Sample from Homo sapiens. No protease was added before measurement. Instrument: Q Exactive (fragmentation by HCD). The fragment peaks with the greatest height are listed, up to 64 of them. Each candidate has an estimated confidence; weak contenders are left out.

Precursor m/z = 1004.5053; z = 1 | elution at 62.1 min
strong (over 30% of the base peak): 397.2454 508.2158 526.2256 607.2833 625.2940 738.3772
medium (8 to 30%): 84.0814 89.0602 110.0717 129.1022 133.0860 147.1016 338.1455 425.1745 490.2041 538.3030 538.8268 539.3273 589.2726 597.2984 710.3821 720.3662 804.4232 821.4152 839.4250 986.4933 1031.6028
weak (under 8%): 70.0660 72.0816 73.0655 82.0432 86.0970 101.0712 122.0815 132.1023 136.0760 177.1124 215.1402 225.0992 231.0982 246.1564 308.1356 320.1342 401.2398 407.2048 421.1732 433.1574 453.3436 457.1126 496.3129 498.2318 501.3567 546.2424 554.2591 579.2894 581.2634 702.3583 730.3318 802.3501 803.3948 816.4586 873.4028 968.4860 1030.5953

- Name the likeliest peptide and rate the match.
  AEHSTVITF
P(correct): 0.99

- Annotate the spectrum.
  72.08 imm(V); 86.10 imm(L/I); 110.07 imm(H); 215.14 int(IT); 225.10 int(HS); 338.15 b3; 401.24 int(STVI); 425.17 b4; 498.23 a5; 508.22 b5-H2O; 526.23 b5; 597.30 a6; 607.28 b6-H2O; 625.29 b6; 710.38 a7; 720.37 b7-H2O; 738.38 b7; 804.42 y7; 821.42 b8-H2O; 839.43 b8; 986.49 parent-H2O

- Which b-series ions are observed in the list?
  b3, b4, b5, b6, b7 and b8.

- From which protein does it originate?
  Intermembrane lipid transfer protein VPS13A (VPS13A, Q96RL7), residues 2396 to 2404 (shared; other genes: 1).

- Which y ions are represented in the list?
  y7.

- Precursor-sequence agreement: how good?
  Using the theoretical m/z of 1004.5047, one obtains an error of +0.6 ppm.